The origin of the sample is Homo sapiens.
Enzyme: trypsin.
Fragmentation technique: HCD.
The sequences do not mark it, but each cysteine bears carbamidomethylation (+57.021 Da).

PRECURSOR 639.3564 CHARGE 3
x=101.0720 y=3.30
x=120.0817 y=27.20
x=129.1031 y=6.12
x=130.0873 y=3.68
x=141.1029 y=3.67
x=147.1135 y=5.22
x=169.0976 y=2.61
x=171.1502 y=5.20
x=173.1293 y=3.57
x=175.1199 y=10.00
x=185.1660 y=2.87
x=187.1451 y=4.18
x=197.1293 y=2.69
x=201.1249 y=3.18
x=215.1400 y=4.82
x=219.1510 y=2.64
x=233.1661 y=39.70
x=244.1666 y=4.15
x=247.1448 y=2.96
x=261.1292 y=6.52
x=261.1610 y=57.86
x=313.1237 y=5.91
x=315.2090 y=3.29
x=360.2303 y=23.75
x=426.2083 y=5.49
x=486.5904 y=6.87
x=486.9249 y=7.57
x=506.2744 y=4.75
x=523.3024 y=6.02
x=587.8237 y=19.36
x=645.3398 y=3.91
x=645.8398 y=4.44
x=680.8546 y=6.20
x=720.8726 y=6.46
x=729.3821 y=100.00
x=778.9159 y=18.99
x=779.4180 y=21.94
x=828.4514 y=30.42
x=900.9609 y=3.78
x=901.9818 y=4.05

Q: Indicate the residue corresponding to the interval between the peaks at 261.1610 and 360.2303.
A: The match is valine (V): gap 99.0693, residue mass 99.0684.

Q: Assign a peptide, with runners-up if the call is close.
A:
- LFVVPADEAQARIPYAR - 0.99

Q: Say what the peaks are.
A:
  729.3821 y13++
  261.1610 b2
  233.1661 a2
  828.4514 y15++
  120.0817 immonium F
  360.2303 b3
  779.4180 y14++ isotope
  587.8237 y10++
  778.9159 y14++
  175.1199 y1
  720.8726 y13-NH3++
  680.8546 y12++
  523.3024 y9++
  506.2744 y4
  645.8398 y11++ isotope
  901.9818 y16++
  645.3398 y11++
  141.1029 internal PA-CO
  101.0720 immonium Q
  247.1448 internal FV
  197.1293 internal VP
  219.1510 internal FV-CO
  169.0976 internal PA

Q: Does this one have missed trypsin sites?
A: 1 missed: after R12.

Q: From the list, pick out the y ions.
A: y1, y4, y9, y10, y11, y12, y13, y14, y15 and y16.

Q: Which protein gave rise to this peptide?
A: 5'-3' exonuclease PLD3 (PLD3, Q8IV08), residues 397 to 413.

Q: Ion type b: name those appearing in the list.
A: b2 and b3.